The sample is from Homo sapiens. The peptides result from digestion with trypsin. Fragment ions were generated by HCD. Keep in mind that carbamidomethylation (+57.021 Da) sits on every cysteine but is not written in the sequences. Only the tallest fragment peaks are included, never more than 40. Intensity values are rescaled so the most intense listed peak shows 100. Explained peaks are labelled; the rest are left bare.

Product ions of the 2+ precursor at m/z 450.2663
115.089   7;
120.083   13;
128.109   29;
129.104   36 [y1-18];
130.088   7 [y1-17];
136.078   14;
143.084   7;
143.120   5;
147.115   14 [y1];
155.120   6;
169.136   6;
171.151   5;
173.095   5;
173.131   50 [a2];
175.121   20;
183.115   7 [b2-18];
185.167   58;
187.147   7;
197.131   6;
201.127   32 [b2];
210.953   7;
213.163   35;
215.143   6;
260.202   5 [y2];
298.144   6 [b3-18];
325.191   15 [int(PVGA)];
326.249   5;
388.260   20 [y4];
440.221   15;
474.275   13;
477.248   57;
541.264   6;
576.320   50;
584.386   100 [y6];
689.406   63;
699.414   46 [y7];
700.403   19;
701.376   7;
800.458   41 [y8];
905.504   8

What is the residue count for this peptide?
Residue count: 9.

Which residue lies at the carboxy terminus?
It is lysine (K).

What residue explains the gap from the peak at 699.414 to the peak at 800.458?
It works out to 101.044, which fits threonine (T) (residue mass 101.048).

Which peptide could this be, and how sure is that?
VTDPVGALK
Probability: 0.99
Competing matches: -

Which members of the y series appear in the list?
y1, y2, y4, y6, y7 and y8.

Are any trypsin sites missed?
Zero missed sites.

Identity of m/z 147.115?
The ion observed at m/z 147.115 is y1. It represents the last residue (K), charge 1+.

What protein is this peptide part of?
Histone-lysine N-methyltransferase PRDM16 (PRDM16, Q9HAZ2), residues 875 to 883.